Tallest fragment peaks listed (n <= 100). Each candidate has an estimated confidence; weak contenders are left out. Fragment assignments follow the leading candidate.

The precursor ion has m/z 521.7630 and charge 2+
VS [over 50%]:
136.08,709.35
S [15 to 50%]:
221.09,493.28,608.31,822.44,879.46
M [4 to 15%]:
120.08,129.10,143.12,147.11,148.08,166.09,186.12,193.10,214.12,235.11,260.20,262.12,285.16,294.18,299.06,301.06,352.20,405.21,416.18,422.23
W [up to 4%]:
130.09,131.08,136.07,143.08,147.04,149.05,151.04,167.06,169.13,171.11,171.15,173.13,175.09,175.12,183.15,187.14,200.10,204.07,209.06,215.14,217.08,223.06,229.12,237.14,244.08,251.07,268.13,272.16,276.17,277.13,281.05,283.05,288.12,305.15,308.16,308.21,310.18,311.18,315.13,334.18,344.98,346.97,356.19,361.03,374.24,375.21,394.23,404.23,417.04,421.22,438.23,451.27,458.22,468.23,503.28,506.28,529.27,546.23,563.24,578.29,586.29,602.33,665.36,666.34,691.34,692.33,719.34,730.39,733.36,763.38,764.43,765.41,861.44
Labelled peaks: 147.11 is y1, 294.18 is y2, 493.28 is y4, 608.31 is y5, 709.35 is y6, 822.44 is y7, 879.46 is y8, 221.09 is b2, 334.18 is b3, 129.10 is y1-H2O, 130.09 is y1-NH3, 276.17 is y2-H2O, 404.23 is y3-H2O, 405.21 is y3-NH3, 691.34 is y6-H2O, 692.33 is y6-NH3, 861.44 is y8-H2O, 193.10 is a2, 143.12 is int(GI-CO), 171.11 is int(GI), 187.14 is int(IT-CO), 200.10 is int(AQ), 215.14 is int(IT), 217.08 is int(TD), 272.16 is int(GIT), 288.12 is int(TDA), 315.13 is int(DAQ), 416.18 is int(TDAQ), 120.08 is immonium F, 136.08 is immonium Y
Possible peptides: {"YGITDAQFK": "almost certain"}
Modified residues: none
Calculated monoisotopic mass: 1041.5131 Da
Error: -1.6 ppm
Share of listed intensity explained: 64%
Backbone bonds with an ion: 7 of 8
Protein: DNA, SC010 (AO090010000417, Q2TWU2)
Position in protein: 64-72
Taxon: Aspergillus oryzae
Precursor neutral mass: 1041.511 Da

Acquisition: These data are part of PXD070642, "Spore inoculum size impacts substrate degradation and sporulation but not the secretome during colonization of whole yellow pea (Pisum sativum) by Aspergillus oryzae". The study's record names Lathyrus oleraceus and Aspergillus oryzae RIB40. The sample: material: aqueous extract of colonized pea; time: 7 days; medium: whole yellow pea (solid-state fermentation). Enzymatic digestion was performed using trypsin. Spectrometer: Orbitrap Exploris 480.